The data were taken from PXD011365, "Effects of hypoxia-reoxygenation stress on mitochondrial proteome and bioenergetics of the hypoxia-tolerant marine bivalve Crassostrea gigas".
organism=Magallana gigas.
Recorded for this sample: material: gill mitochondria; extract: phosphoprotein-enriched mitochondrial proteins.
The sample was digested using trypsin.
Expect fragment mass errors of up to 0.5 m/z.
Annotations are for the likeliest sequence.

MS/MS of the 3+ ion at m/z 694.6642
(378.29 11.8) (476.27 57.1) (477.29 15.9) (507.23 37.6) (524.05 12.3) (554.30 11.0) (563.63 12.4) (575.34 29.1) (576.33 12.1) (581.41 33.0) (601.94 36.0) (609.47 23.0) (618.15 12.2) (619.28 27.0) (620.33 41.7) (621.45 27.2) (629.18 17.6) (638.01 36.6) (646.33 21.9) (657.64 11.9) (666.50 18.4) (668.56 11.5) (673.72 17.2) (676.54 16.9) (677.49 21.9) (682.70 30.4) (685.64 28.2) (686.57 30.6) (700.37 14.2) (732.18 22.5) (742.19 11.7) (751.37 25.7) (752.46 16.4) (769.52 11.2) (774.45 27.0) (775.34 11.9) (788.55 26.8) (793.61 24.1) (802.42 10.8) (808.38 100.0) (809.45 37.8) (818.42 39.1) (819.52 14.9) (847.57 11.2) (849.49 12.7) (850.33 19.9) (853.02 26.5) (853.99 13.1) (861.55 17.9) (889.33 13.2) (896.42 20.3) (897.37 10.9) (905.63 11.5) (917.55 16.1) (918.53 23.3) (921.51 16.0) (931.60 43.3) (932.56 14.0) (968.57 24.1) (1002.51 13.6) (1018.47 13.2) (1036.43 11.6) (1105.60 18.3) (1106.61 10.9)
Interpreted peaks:
378.29	y3+ +AC[Carbamidomethyl]K
507.23	y4+ +E
620.33	y5+ +L
751.37	y6+ +M
808.38	y7+ +G
921.51	y8+ +I
1036.43	y9+ +D
554.30	y10++ +A
905.63	y17++
918.53	b9+
524.05	b11++ +GA
581.41	b12++ +D
638.01	b13++ +I
666.50	b14++ +G
788.55	b16++ +ML
853.02	b17++ +E
968.57	b19++ +AC[Carbamidomethyl]
1018.47	y9-H2O+
809.45	y7+ isotope
Best match: SGKPGC[Carbamidomethyl]FIAGADIGMLEAC[Carbamidomethyl]K
Confidence in the match: 0.99
Next best: none close
Mods: carbamidomethylation on C6 and carbamidomethylation on C19
Chemical formula: C88H144N24O28S3
Precursor mass error: -1.7 ppm